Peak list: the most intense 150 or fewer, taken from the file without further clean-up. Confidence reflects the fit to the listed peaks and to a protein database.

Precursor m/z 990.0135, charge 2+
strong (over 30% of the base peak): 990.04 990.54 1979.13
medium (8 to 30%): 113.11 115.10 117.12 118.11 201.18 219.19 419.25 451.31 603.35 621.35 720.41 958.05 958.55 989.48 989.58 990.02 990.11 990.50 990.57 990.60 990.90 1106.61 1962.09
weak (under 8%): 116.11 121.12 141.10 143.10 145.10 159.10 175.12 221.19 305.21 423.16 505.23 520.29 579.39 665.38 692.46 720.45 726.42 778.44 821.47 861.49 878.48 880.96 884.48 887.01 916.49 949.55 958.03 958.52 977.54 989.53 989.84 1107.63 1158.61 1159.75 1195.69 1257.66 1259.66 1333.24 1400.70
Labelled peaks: p++ = 990.04, p++ M+1 = 990.54, b4 = 720.41, y1 = 451.31, reporter ion = 115.10, reporter ion = 118.11, b1 = 419.25, reporter ion = 113.11, b8 = 1106.61, b3 = 621.35, b3-H2O = 603.35, reporter ion = 117.12, reporter ion = 116.11, b2 = 520.29, y7 = 1158.61, b7 = 977.54, b10 = 1400.70, a7 = 949.55, p-CH4SO++ = 958.03, reporter ion = 121.12, b5 = 821.47, b6 = 878.48, y8 = 1259.66, internal-M(ox)FQ = 423.16
ID: (itraq8)-NTTVTGVEM(ox)FQK(itraq8) (almost certain)
Modified residues: an iTRAQ 8-plex tag on the N-terminus, oxidation on M9 and an iTRAQ 8-plex tag on K12
Molecular formula: C72[13C]14H143N21[15N]2O27S
Monoisotopic mass: 1978.0655 Da
Precursor error: -26.8 ppm
Share of listed intensity explained: 46%
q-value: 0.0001
Source protein: Elongation factor Tu (Ahy_B03g068713, A0A445AB33)
Position in protein: 343-354
Taxon: Arachis hypogaea
Observed mass: 1978.012 Da

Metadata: Taxonomy: Arachis hypogaea. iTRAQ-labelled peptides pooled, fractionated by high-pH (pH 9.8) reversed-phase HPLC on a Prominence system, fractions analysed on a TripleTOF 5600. Sample conditions: run type: fraction series; material: shell; extract: high-pH reversed-phase peptide fraction; itraq channels: mixed treatment conditions. Digest: trypsin. Acquisition instrument: TripleTOF 5600.